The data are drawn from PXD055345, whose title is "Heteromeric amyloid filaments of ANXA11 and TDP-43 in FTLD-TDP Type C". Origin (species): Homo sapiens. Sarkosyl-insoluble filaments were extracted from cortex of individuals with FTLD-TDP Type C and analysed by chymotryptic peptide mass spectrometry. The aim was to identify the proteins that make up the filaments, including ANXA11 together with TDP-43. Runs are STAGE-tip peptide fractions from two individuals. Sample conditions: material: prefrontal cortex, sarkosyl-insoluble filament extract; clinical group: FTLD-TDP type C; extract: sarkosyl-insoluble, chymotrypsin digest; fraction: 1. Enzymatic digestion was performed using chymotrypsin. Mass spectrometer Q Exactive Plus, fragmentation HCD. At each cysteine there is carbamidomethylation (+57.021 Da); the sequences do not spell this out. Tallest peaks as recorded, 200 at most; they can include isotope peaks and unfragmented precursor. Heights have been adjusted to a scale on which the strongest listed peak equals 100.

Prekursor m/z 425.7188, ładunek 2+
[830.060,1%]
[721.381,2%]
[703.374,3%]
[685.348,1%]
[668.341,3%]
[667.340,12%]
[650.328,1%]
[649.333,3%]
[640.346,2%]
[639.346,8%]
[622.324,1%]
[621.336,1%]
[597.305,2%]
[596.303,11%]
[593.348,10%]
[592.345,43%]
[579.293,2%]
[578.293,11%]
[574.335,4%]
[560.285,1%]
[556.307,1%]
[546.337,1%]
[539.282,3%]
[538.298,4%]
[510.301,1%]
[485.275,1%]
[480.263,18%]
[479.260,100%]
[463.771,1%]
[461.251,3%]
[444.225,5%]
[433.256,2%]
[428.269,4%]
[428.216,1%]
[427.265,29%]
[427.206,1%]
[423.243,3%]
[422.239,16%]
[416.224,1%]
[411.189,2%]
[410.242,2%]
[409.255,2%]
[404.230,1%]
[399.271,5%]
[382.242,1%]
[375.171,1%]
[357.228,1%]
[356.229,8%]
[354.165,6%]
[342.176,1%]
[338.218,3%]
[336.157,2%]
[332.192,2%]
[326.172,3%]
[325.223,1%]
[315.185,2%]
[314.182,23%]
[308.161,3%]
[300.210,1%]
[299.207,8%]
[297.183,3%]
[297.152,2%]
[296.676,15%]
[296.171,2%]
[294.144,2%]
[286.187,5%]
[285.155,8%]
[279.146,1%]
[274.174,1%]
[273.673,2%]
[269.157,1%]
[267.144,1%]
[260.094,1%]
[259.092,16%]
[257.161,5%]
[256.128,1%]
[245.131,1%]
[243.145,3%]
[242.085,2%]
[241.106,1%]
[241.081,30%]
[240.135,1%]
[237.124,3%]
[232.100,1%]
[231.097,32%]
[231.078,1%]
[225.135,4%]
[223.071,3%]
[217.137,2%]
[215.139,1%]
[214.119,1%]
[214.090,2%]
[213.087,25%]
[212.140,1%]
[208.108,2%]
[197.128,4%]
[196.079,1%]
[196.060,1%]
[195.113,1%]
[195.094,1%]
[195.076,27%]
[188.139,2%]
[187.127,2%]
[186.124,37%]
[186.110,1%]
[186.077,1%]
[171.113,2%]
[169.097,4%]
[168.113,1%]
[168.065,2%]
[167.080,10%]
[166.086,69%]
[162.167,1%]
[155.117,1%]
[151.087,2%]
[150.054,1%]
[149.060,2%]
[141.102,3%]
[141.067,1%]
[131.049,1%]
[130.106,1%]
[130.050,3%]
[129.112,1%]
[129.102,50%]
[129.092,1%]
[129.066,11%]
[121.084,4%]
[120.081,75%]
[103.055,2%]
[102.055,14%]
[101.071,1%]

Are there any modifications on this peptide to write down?
The answer is no.

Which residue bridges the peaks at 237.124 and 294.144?
With a residue mass of 57.021, glycine (G) matches the gap of 57.020.

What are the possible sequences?
1) EELGKGAF (confidence 99%)

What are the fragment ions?
internal GA-CO at 101.071 | a1+ at 102.055 | immonium F at 120.081 | immonium F M+1 at 121.084 | internal GA at 129.066 | y1+ at 166.086 | internal LG at 171.113 | internal GK at 186.124 | internal GK M+1 at 187.127 | a2+ at 231.097 | a2+ M+1 at 232.100 | y2+ at 237.124 | y5++ at 240.135 | b2-H2O+ at 241.081 | b2-H2O+ M+1 at 242.085 | internal GKG at 243.145 | internal KGA at 257.161 | b2+ at 259.092 | b2+ M+1 at 260.094 | b5++ at 279.146 | y3+ at 294.144 | y6++ at 296.676 | internal LGK at 299.207 | internal LGK M+1 at 300.210 | internal GKGA at 314.182 | internal GKGA M+1 at 315.185 | b3-H2O+ at 354.165 | internal LGKG at 356.229 | y4-H2O+ at 404.230 | b4-H2O+ at 411.189 | y4+ at 422.239 | y4+ M+1 at 423.243 | y5+ at 479.260 | y5+ M+1 at 480.263 | b5-H2O+ at 539.282 | y6+ at 592.345 | y6+ M+1 at 593.348 | b6-H2O+ at 596.303 | b6-H2O+ M+1 at 597.305 | b7-H2O+ at 667.340 | b7-H2O+ M+1 at 668.341 | b7+ at 685.348 | y7-H2O+ at 703.374 | y7+ at 721.381